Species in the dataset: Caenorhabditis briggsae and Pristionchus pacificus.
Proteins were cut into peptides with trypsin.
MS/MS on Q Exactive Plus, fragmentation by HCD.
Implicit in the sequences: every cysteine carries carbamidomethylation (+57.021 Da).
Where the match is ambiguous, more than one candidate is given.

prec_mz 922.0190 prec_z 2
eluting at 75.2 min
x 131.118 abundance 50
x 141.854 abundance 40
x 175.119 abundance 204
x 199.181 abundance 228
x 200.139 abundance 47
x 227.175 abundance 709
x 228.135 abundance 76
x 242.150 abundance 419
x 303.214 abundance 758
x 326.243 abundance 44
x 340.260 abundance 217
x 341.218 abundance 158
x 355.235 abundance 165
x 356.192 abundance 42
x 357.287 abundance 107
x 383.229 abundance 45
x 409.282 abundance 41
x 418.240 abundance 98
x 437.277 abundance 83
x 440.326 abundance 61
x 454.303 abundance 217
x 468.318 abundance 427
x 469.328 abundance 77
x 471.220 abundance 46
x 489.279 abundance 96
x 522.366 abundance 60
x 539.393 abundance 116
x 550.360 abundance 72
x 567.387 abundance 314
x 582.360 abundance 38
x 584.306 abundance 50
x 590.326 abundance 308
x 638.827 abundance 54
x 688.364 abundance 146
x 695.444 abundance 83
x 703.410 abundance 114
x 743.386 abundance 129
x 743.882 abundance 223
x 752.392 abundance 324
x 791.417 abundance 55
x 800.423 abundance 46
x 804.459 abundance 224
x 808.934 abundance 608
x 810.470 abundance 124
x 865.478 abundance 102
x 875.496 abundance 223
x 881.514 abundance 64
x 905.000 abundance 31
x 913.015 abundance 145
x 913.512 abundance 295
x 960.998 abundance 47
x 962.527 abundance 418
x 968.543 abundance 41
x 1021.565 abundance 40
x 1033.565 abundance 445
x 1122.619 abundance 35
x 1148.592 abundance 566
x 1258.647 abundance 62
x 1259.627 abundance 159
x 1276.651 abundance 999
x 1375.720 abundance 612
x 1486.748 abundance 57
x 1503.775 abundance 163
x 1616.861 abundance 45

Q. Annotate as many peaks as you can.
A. y1+ at 175.119 | a2+ at 199.181 | int QV-CO at 200.139 | b2+ at 227.175 | int QV at 228.135 | int LQ at 242.150 | y2+ at 303.214 | b3+ at 340.260 | int LQV at 341.218 | int LLQ at 355.235 | int QVQ at 356.192 | y3+ at 418.240 | a4+ at 440.326 | int LLQV at 454.303 | b4+ at 468.318 | int QVQD at 471.220 | y4+ at 489.279 | a5+ at 539.393 | b5-NH3+ at 550.360 | b5+ at 567.387 | y5+ at 590.326 | y12++ at 638.827 | y13++ at 688.364 | b6+ at 695.444 | y6+ at 703.410 | y14-H2O++ at 743.386 | y14-NH3++ at 743.882 | y14++ at 752.392 | y15-NH3++ at 800.423 | y7+ at 804.459 | y15++ at 808.934 | b7+ at 810.470 | y16++ at 865.478 | y8+ at 875.496 | b8+ at 881.514 | p-H2O++ at 913.015 | p-NH3++ at 913.512 | y9+ at 962.527 | b9+ at 968.543 | b10-H2O+ at 1021.565 | y10+ at 1033.565 | b11-H2O+ at 1122.619 | y11+ at 1148.592 | y12-H2O+ at 1258.647 | y12-NH3+ at 1259.627 | y12+ at 1276.651 | y13+ at 1375.720 | y14-NH3+ at 1486.748 | y14+ at 1503.775 | y15+ at 1616.861

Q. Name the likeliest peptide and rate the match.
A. LLLQVQDASATITADKR
Certainty: 99%

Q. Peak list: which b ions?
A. b2, b3, b4, b5, b6, b7, b8 and b9.

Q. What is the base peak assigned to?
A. m/z 1276.651 corresponds to y12+, i.e. the last 12 residues (QDASATITADKR), charge 1+.

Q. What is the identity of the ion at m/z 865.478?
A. Ion: y16++. m/z: 865.478. Corresponds to the last 16 residues (LLQVQDASATITADKR), charge 2+.